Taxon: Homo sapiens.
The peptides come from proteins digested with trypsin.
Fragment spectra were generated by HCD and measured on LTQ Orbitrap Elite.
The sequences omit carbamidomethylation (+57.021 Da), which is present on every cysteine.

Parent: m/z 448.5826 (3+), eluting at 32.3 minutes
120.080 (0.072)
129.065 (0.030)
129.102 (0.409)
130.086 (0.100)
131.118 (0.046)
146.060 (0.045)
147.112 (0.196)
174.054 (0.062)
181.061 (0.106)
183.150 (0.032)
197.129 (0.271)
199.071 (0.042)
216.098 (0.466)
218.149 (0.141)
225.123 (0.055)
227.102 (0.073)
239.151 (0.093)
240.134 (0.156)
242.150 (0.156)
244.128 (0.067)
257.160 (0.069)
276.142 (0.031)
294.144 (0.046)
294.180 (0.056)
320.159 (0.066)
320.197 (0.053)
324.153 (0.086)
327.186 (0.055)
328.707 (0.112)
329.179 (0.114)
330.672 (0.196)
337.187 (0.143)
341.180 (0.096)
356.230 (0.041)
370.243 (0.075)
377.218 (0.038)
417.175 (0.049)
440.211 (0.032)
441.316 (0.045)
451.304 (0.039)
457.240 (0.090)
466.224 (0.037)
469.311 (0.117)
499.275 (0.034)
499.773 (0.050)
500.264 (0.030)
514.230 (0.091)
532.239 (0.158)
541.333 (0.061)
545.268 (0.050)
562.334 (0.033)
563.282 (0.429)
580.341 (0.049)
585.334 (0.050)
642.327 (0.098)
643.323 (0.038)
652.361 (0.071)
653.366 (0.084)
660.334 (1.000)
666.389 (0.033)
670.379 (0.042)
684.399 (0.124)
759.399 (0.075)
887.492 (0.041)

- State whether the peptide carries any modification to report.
  Yes, report oxidation to kynurenine on W10.

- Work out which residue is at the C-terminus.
  Lysine [K].

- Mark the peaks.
  147.112 = y1, 337.187 = y2, 466.224 = y3, 563.282 = y4, 660.334 = y5, 330.672 = y5++, 759.399 = y6, 887.492 = y7, 216.098 = b2, 329.179 = b3, 457.240 = b4, 585.334 = b5, 684.399 = b6, 129.102 = y1-H2O, 130.086 = y1-NH3, 320.159 = y2-NH3, 545.268 = y4-H2O, 642.327 = y5-H2O, 499.275 = y8-H2O++, 499.773 = y8-NH3++, 199.071 = b2-NH3, 440.211 = b4-NH3, 666.389 = b6-H2O, 197.129 = VP internal, 227.102 = PE internal, 242.150 = QL internal, 257.160 = QK internal, 294.180 = VPP internal, 324.153 = PPE internal, 356.230 = QKV internal, 370.243 = LQK internal, 417.175 = PEW[+3.9949] internal, 469.311 = LQKV internal, 514.230 = PPEW[+3.9949] internal

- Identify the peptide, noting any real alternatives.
  - SQLQKVPPEW[+3.9949]K | 0.90

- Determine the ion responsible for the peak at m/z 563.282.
  That's y4 at m/z 563.282, in other words the last 4 residues (PEWK), charge 1+.